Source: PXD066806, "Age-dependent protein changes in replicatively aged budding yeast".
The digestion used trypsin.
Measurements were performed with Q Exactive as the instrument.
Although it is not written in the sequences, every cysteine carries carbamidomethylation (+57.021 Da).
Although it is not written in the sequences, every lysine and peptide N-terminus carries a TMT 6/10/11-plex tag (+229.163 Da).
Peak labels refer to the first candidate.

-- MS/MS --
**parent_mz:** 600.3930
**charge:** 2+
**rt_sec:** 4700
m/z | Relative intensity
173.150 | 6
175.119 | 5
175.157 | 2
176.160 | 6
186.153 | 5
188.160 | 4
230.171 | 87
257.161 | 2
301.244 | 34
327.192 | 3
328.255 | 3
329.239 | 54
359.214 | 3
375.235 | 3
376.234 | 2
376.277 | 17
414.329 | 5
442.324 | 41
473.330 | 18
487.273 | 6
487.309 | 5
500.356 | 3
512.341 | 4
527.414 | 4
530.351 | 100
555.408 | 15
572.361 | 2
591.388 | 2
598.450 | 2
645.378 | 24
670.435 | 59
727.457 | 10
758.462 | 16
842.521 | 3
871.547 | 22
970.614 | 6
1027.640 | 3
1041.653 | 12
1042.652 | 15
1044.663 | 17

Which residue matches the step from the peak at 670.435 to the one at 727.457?
Here the gap is 57.022, a match for glycine (G) with its residue mass of 57.021.

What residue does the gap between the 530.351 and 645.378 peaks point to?
It works out to 115.027, which fits aspartate (D) (residue mass 115.027).

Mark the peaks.
y1 +K 376.277
y2 +P 473.330
y3 +G 530.351
y4 +D 645.378
y5 +I 758.462
y6 +L 871.547
b1 +V 329.239
b2 +L 442.324
b3 +I 555.408
b4 +D 670.435
b5 +G 727.457
y3-H2O 512.341
a1 301.244
a2 414.329
a3 527.414
prec-H2O(2+) 591.388
cleaved tag 230.171

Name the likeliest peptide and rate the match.
- VLIDGPK - 99%

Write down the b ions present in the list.
b1, b2, b3, b4 and b5.

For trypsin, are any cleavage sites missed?
Zero.

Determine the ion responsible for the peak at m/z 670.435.
m/z 670.435 corresponds to b4, i.e. the first 4 residues (VLID), charge 1+.